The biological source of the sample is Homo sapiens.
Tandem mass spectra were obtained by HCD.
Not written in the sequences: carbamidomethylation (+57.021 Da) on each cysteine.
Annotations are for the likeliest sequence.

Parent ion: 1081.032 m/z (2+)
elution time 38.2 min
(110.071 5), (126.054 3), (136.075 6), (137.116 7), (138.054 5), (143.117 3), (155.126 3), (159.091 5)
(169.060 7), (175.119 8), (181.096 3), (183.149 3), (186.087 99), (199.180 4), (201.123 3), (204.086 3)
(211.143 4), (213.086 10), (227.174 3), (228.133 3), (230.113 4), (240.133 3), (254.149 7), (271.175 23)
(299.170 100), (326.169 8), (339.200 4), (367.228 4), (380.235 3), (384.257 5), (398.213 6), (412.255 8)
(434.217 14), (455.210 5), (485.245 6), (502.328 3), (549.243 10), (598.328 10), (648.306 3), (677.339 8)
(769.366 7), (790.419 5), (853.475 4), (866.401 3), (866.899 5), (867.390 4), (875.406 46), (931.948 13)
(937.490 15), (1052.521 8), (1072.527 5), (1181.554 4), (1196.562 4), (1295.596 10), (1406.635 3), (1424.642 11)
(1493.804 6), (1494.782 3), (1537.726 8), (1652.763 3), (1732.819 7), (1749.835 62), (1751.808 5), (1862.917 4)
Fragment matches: {"b2-NH3": 169.060, "y1": 175.119, "internal LP-CO": 183.149, "b2": 186.087, "internal IL-CO": 199.180, "internal LP": 211.143, "internal PD": 213.086, "internal IL": 227.174, "internal NI": 228.133, "a3": 271.175, "b3": 299.170, "internal LPD": 326.169, "a4": 384.257, "b4": 412.255, "y3": 434.217, "internal PDIE": 455.210, "y4": 549.243, "y10 2+": 648.306, "y5": 677.339, "y12 2+": 769.366, "y6": 790.419, "y14-H2O 2+": 866.401, "y14-NH3 2+": 866.899, "y14 2+": 875.406, "y15 2+": 931.948, "y7": 937.490, "y8": 1052.521, "precursor-NH3 2+": 1072.527, "y9": 1181.554, "y10": 1295.596, "y11-H2O": 1406.635, "y11": 1424.642, "y12": 1537.726, "y13": 1652.763}
Likeliest peptide: ANILPDIENEDFIKDCVR
Match confidence: firm, 99%
Mods: only the fixed ones
Chemical formula: C93H149N25O32S
Monoisotopic mass: 2160.0521 Da
Organism: Homo sapiens
Order taken from the database: A1-N2, C16-V17